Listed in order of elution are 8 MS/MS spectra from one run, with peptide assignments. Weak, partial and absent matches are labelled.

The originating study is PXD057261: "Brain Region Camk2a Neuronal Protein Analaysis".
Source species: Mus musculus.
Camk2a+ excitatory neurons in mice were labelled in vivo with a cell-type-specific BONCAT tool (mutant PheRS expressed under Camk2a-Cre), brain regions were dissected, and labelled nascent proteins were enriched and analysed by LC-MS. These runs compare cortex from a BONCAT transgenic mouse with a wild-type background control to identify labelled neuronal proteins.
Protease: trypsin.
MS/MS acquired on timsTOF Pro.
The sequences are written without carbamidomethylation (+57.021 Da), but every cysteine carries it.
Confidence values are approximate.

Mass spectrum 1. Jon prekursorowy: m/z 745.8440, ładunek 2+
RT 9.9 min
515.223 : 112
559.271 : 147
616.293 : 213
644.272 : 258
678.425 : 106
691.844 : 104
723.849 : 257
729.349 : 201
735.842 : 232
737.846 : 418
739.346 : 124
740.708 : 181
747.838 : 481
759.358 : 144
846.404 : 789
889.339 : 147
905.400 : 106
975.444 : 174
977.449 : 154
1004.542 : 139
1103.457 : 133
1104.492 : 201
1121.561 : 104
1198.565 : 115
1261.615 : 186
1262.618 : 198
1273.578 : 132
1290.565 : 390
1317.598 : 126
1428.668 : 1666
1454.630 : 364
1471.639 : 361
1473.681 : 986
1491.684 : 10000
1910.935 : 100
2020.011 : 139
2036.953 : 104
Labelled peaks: {"515.223": "b5", "644.272": "b6", "846.404": "y9", "975.444": "y10", "1104.492": "y11", "1290.565": "y12"}
Putative IDs:
* GAAWEEPSSGNGTAR via the M+1 peak - 0.80

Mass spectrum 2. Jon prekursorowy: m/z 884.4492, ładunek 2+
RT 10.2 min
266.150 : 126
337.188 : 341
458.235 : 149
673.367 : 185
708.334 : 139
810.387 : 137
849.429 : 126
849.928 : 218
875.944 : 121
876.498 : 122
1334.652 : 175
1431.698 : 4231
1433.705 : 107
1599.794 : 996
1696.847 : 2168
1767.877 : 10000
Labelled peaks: {"266.150": "b3", "337.188": "b4", "458.235": "y4", "673.367": "b8", "810.387": "y8", "1334.652": "y14", "1431.698": "y15", "1599.794": "y17", "1696.847": "y18", "1767.877": "prec"}
Putative IDs:
* APPAPPAAGEVTGGHPGER - 0.90
Modified residues: none
Precursor mass error: +7.8 ppm
Share of listed intensity explained: 96%
Organism: Mus musculus
Residues the ladder does not order: P6-A8, G9-V11, T12-H15, P16-R19

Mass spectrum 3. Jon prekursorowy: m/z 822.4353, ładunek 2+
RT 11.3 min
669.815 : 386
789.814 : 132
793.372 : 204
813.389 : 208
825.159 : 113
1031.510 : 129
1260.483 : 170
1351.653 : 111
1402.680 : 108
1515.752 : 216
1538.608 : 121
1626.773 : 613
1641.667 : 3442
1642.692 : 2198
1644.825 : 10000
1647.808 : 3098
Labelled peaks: {"1031.510": "y8", "1402.680": "y11", "1515.752": "y12"}
Putative IDs:
* KLEELDLDEQQRK - 0.90
Modified residues: none
Precursor mass error: +2.1 ppm
Share of listed intensity explained: 2%
Organism: Mus musculus
Residues the ladder does not order: E3-L5, D6-K13

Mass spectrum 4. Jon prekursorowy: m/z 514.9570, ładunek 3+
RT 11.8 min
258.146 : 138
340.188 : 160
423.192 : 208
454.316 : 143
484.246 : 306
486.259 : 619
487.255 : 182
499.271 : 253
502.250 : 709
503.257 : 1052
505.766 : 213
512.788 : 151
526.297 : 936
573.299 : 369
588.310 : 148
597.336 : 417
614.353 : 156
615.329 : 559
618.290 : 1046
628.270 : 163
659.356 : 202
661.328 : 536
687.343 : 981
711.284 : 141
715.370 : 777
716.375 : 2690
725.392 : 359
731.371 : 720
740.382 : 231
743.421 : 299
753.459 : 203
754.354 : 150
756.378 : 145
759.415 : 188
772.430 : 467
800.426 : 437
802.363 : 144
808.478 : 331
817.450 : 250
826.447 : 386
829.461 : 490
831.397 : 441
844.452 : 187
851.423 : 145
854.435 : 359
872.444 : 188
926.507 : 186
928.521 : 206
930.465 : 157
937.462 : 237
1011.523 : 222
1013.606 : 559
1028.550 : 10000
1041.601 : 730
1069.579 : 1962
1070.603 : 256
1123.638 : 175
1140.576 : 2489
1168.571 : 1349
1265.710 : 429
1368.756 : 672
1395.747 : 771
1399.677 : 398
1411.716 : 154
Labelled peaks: {"258.146": "y2-H2O", "484.246": "y4-H2O", "486.259": "b4", "502.250": "y4", "512.788": "b9-NH3++", "573.299": "b5", "615.329": "y5", "687.343": "b6", "743.421": "y6", "772.430": "a7", "800.426": "b7", "928.521": "b8", "1013.606": "a9", "1041.601": "b9", "1368.756": "y12-H2O"}
Putative IDs:
* RLTDSNLKIPEEK - 0.99
Modified residues: none
Precursor mass error: +5.1 ppm
Share of listed intensity explained: 18%
Organism: Mus musculus
Residues the ladder does not order: R1-D4, P10-K13

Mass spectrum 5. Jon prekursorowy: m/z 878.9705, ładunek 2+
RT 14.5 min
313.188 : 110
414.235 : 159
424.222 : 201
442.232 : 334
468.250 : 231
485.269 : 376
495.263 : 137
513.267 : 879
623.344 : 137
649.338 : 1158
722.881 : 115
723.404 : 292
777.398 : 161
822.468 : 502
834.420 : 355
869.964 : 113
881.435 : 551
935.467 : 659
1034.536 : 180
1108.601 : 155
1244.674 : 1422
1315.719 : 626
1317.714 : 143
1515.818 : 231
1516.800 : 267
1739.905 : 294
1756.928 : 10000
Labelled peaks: {"313.188": "b4", "414.235": "a5", "424.222": "b5-H2O", "442.232": "b5", "485.269": "a6", "495.263": "y5", "513.267": "b6", "649.338": "y7", "722.881": "y15++", "723.404": "b8", "777.398": "y8", "822.468": "b9", "834.420": "y9", "869.964": "prec-H2O++", "935.467": "y10", "1034.536": "y11", "1108.601": "b12", "1244.674": "y13", "1315.719": "y14", "1756.928": "prec"}
Putative IDs:
* AGLAEAPLVTGQPGPGHGK - 0.99
Modified residues: none
Precursor mass error: -0.2 ppm
Share of listed intensity explained: 91%
Organism: Mus musculus
Residues the ladder does not order: A1-A4, P7-L8, P13-G14, P15-K19

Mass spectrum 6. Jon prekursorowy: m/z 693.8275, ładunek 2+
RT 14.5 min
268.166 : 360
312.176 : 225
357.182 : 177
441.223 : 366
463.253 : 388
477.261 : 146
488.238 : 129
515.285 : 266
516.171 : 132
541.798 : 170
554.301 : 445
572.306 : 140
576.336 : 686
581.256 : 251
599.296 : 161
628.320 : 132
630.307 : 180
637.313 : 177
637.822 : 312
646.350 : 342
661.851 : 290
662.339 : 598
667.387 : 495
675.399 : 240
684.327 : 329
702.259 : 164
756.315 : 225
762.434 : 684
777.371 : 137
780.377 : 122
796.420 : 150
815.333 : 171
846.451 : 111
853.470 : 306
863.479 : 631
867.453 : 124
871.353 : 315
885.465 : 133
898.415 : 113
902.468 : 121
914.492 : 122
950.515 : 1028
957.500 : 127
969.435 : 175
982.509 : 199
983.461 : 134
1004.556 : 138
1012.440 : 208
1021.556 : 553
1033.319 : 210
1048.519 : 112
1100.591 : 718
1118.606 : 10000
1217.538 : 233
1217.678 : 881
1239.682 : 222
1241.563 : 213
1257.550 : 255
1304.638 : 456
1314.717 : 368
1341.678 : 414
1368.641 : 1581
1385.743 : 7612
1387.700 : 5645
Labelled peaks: {"312.176": "y2", "441.223": "y3", "516.171": "b4-H2O", "554.301": "y4", "667.387": "y5", "702.259": "b5-H2O", "815.333": "b6-H2O", "853.470": "y6", "982.509": "y7"}
Putative IDs:
* EQM(ox)EWLIEHR - 0.90
Modified residues: oxidation on M3
Precursor mass error: +0.5 ppm
Share of listed intensity explained: 6%
Organism: Mus musculus
Residues the ladder does not order: E1-M3, H9-R10
Likely co-fragmented peptide: APVPASTSVLGTASK [z=2] - b3 268.166, y5 463.253, y6 576.336, y7 675.399, y8 762.434, y9 863.479, y10 950.515, y11 1021.556, y12 1118.606, y13 1217.678, y14 1314.717

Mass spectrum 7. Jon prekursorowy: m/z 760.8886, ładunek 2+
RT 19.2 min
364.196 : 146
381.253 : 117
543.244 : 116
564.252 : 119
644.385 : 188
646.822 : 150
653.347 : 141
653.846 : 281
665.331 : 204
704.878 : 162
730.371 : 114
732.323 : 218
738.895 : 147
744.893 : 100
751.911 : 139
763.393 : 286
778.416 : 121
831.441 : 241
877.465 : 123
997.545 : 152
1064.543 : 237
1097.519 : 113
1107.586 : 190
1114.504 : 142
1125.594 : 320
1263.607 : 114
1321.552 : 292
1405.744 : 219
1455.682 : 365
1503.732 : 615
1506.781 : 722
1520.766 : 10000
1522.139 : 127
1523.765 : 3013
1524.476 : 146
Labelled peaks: {"644.385": "y5", "646.822": "y11++", "665.331": "b12-NH3++", "1064.543": "y9", "1405.744": "y12", "1520.766": "prec"}
Putative IDs:
* DLVEGFTDAEIRR - 0.90
Modified residues: none
Precursor mass error: -0.3 ppm
Share of listed intensity explained: 55%
Organism: Mus musculus
Residues the ladder does not order: V3-E4, G5-D8, A9-R13

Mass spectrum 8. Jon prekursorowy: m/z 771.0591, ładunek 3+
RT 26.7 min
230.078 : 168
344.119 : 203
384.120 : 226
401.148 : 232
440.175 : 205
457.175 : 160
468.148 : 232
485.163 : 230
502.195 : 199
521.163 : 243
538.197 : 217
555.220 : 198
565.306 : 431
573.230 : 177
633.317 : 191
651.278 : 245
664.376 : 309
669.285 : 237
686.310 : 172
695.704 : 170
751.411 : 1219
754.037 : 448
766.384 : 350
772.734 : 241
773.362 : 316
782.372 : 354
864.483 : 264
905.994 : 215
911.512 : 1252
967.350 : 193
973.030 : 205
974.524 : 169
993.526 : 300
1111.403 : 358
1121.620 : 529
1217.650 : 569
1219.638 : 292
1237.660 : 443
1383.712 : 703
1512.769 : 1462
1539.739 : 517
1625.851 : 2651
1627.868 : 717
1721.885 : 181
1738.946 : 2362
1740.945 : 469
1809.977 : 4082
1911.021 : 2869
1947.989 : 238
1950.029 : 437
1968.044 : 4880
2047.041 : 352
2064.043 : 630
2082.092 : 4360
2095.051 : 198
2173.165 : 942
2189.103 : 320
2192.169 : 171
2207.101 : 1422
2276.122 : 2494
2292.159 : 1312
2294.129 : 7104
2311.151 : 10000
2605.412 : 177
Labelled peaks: {"230.078": "b2", "344.119": "b3", "384.120": "b4-NH3", "401.148": "b4", "485.163": "b5-NH3", "502.195": "b5", "555.220": "b6-H2O", "565.306": "y4", "573.230": "b6", "664.376": "y5", "669.285": "b7-NH3", "686.310": "b7", "751.411": "y6", "782.372": "b8-NH3", "864.483": "y7", "993.526": "y8", "1121.620": "y9", "1219.638": "y10-NH3", "1383.712": "y11", "1512.769": "y12", "1625.851": "y13", "1721.885": "y14-NH3", "1738.946": "y14", "1809.977": "y15", "1911.021": "y16", "1950.029": "y17-H2O", "1968.044": "y17", "2064.043": "y18-H2O", "2082.092": "y18", "2311.151": "prec"}
Putative IDs:
* DNNGTALLEFDKELSVFKDR - 0.99
Modified residues: none
Precursor mass error: +2.7 ppm
Share of listed intensity explained: 64%
Organism: Mus musculus
Residues the ladder does not order: D1-N2, F10-D11, F17-R20